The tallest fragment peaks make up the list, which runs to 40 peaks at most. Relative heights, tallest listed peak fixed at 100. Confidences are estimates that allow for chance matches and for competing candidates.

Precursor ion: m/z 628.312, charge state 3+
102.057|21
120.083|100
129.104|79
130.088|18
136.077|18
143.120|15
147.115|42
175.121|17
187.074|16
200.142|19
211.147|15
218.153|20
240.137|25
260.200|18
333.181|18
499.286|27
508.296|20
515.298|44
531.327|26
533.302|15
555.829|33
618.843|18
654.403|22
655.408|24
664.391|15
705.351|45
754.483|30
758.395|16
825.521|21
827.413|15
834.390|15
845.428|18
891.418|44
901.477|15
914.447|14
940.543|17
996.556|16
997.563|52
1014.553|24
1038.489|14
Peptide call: KAW[Oxidation]ENLSFGEGDTVDAK 35%; or other 65%
Fragment matches:
147.115 → y1
218.153 → y2
333.181 → y3
533.302 → y5
705.351 → y7
834.390 → y8
891.418 → y9
1038.489 → y10
200.142 → b2
758.395 → b6
845.428 → b7
129.104 → y1-H2O
130.088 → y1-NH3
827.413 → b7-H2O
102.057 → Imm-E
120.083 → Imm-F

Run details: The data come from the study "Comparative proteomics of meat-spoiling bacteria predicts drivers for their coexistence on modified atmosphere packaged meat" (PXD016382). Recorded for this sample: material: bacterial cells; medium: meat simulation medium; time: exponential growth phase. The protease here was trypsin. Instrument used: Q Exactive HF-X. Fragmentation used: HCD.